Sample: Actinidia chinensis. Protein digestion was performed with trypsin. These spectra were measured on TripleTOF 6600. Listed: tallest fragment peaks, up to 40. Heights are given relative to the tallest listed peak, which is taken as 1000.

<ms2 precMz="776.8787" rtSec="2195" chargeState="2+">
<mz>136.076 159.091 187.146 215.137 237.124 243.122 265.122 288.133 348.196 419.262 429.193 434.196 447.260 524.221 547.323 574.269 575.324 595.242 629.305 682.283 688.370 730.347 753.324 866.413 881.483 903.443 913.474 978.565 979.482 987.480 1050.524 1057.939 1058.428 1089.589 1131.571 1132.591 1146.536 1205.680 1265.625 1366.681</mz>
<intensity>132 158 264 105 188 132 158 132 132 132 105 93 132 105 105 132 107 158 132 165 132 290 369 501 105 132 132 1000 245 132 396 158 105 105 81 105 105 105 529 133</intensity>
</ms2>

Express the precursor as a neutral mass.
Using (m/z − 1.00728) × 2, the mass is 1551.743 Da.

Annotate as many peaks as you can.
y_4 524.221, y_6 682.283, y_7 753.324, y_8 866.413, y_9 979.482, y_10 1050.524, y_12 1265.625, y_13 1366.681, b_2 288.133, b_5 574.269, Imm-W 159.091

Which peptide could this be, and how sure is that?
1. WTSQALLASADMMK, 99%

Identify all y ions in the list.
y4, y6, y7, y8, y9, y10, y12 and y13.

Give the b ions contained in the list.
b2 and b5.